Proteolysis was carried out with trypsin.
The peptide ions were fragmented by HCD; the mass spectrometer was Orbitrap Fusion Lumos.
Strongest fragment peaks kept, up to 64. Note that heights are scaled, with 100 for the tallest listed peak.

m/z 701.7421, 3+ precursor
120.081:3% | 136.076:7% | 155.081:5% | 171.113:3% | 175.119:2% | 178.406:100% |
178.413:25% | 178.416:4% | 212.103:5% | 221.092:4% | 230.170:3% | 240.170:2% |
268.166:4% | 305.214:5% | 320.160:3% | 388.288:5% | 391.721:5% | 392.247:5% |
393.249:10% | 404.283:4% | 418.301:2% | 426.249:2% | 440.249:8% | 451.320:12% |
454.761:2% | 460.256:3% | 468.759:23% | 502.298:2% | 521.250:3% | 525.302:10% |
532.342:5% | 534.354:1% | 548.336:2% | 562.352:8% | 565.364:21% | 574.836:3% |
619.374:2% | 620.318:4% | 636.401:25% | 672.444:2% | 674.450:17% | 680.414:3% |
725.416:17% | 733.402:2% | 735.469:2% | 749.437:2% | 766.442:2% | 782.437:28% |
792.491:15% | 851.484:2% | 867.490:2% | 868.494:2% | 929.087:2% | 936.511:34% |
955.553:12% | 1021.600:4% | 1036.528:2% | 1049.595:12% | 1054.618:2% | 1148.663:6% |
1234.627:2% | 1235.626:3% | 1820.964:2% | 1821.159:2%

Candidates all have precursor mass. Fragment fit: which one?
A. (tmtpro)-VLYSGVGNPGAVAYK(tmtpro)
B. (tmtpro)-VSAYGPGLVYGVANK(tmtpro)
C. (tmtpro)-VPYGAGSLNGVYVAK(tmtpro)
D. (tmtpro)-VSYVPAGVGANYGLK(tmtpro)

Answer: B
Looking at matched b and y ions, we get 2 for A, 14 for B, 5 for C and 3 for D.

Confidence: confident, 99%
Annotation:
y1 451.320
y2 565.364
y3 636.401
y4 735.469
y5 792.491
y6 955.553
y7 1054.618
b1 404.283
b3 562.352
b4 725.416
b5 782.437
b7 936.511
b8 1049.595
b9 1148.663
y2-NH3 548.336
y3-NH3 619.374
a3 534.354
a8 1021.600
internal-GP 155.081
internal-GL 171.113
internal-GPG 212.103
internal-YG 221.092
internal-PGL 268.166
internal-VYG 320.160
imm Y 136.076
intact tag 305.214